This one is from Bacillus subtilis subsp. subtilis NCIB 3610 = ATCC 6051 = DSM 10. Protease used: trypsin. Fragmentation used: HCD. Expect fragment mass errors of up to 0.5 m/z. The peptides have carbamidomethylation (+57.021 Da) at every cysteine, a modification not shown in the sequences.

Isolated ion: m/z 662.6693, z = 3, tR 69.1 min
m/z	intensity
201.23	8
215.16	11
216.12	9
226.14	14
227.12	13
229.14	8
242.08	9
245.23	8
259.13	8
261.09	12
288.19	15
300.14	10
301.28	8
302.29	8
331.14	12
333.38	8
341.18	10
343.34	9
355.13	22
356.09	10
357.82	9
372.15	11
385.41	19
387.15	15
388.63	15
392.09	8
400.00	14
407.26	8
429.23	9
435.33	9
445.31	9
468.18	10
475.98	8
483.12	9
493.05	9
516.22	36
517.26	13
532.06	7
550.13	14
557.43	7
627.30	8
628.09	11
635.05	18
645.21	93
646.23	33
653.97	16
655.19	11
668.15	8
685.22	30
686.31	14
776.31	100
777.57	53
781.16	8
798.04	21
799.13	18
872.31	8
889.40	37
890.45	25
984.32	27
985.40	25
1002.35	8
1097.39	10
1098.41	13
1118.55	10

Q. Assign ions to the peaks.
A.
y2 288.19
y3 387.15
y4 516.22
y5 645.21
y6 776.31
y6(2+) 388.63
y7 889.40
y7(2+) 445.31
y8 1002.35
b3 331.14
b6 685.22
b8(2+) 435.33
b9 984.32
b10 1097.39
y5-H2O 627.30
y7-NH3 872.31
b6-NH3 668.15
b7-NH3 781.16
y4 isotope 517.26
y5 isotope 646.23
b6 isotope 686.31
y7 isotope 890.45

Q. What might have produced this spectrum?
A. TNDPQEIADLLMEEVIR - confident

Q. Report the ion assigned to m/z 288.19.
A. The m/z 288.19 peak is y2, meaning the last 2 residues (IR), charge 1+.

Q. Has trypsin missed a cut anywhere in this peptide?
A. Missed sites: 0.